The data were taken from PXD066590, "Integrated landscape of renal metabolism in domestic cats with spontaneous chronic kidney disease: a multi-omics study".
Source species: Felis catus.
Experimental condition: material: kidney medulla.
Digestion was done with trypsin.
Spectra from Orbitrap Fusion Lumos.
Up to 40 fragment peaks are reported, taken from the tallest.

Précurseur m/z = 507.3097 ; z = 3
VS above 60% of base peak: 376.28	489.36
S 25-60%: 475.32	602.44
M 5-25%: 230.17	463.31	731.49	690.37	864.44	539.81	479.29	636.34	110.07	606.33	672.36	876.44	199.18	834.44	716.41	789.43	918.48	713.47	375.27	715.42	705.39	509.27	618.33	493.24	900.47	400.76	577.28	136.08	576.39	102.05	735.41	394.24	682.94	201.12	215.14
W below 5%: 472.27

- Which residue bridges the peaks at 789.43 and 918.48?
  Peak-to-peak difference 129.05; matches glutamate (E), residue mass 129.04.

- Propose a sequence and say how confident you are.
  (tmt)-LYPDAEIIK(tmt) [95%]

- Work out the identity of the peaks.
  376.28 = y1, 489.36 = y2, 602.44 = y3, 731.49 = y4, 789.43 = b5, 918.48 = b6, 713.47 = y4-H2O, 900.47 = b6-H2O, 102.05 = imm E, 136.08 = imm Y, 230.17 = intact tag

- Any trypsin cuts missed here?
  None.

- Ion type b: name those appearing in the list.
  b5 and b6.